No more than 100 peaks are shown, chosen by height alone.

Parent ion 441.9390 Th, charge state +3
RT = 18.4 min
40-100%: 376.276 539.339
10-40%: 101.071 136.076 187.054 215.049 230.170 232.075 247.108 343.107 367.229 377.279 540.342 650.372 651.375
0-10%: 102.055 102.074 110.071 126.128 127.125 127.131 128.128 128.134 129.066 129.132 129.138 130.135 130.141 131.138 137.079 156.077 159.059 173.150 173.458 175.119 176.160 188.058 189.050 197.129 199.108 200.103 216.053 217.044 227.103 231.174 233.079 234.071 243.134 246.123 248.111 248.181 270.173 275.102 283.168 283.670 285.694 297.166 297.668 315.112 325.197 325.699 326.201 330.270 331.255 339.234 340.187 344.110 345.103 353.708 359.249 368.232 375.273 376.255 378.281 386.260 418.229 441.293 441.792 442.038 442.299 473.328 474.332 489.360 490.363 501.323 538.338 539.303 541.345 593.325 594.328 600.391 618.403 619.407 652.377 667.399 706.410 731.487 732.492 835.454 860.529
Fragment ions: 376.276 = y1 +K[TMT6plex] | 489.360 = y2 +I | 618.403 = y3 +E | 731.487 = y4 +L | 860.529 = y5 +E | 367.229 = b1 +[TMT6plex]-H | 593.325 = b3 +PE | 297.166 = b3(2+) | 706.410 = b4 +L | 353.708 = b4(2+) | 835.454 = b5 +E | 418.229 = b5(2+) | 359.249 = y1-NH3 | 600.391 = y3-H2O | 339.234 = a1 | 340.187 = int PEL | 102.055 = imm. E | 110.071 = imm. H | 230.170 = whole tag | 126.128 = reporter ion | 127.125 = reporter ion | 127.131 = reporter ion | 128.128 = reporter ion | 128.134 = reporter ion | 129.132 = reporter ion | 129.138 = reporter ion | 130.135 = reporter ion | 130.141 = reporter ion | 131.138 = reporter ion | 231.174 = whole tag isotope | 297.668 = b3(2+) isotope | 368.232 = b1 isotope | 377.279 = y1 isotope | 378.281 = y1 2nd isotope | 490.363 = y2 isotope | 594.328 = b3 isotope | 619.407 = y3 isotope | 732.492 = y4 isotope
Top candidate: [TMT6plex]-HPELEIK[TMT6plex] (prob. 0.99)
Modifications: a TMT 6/10/11-plex tag on the N-terminus and a TMT 6/10/11-plex tag on K7
Monoisotopic mass: 1322.7964 Da
Cleavages seen: 6 of 6
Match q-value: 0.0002
Protein: DNA-binding protein SMUBP-2 (IGHMBP2, P38935)
Precursor neutral mass: 1322.795 Da
Order taken from the database: none

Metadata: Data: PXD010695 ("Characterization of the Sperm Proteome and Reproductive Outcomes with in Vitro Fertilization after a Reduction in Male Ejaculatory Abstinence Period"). This sample is of Homo sapiens origin. Sample conditions: material: sperm from semen; clinical group: normal. The peptides come from proteins digested with trypsin. The instrument was Orbitrap Fusion, and the fragmentation method was HCD.